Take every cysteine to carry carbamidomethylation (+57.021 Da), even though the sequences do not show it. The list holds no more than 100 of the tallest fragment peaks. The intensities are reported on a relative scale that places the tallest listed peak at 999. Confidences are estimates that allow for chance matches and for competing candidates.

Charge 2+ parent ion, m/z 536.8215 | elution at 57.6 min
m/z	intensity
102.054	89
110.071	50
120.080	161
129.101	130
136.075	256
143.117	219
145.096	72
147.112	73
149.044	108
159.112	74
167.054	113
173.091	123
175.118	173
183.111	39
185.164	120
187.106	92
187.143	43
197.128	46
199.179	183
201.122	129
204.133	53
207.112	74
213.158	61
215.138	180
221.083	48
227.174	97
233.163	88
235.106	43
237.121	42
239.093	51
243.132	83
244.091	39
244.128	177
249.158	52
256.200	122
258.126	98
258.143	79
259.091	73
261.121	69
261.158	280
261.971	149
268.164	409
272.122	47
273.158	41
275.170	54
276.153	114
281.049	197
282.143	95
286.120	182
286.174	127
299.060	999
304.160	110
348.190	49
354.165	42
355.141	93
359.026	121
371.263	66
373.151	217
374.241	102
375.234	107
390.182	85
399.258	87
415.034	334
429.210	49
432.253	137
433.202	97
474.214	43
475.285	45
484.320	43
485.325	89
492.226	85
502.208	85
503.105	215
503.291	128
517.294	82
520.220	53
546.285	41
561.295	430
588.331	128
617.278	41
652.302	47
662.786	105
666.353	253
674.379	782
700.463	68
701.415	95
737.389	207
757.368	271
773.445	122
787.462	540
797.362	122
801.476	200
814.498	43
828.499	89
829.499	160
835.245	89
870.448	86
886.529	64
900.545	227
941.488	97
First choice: ATLLLESGIR 99%
Formula: C47H85N13O15
Monoisotopic mass: 1071.6288 Da
Mass error: -0.3 ppm
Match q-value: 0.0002
Protein match: Ribosome quality control complex subunit NEMF (NEMF, O60524)
Location: 48-57
Residues whose order the peaks leave open: A1-T2, S7-I9
Peak annotations:
y6: 674.38
y7: 787.46
y5: 561.30
b3-18: 268.16
y8: 900.55
y1: 175.12
y4: 432.25
b3: 286.17
b2: 173.09
imm. E: 102.05
b4: 399.26
internal SGI: 258.14
a2: 145.10
a4: 371.26
Further peaks fit a co-eluting peptide: KLEAAEDIAYQLSR (3+), giving y3 375.23, y4 503.29, y5 666.35, y6 737.39, b7 757.37, b8 870.45, b9 941.49

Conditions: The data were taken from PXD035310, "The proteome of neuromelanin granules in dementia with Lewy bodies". The sample derives from Homo sapiens. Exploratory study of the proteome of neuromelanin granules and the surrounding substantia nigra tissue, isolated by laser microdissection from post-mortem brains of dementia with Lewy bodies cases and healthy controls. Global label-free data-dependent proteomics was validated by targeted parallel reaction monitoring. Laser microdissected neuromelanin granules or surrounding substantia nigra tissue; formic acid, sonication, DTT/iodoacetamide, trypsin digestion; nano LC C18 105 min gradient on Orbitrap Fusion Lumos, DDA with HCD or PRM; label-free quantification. Proteolysis: trypsin. Mass spectrometer Orbitrap Fusion Lumos, fragmentation HCD.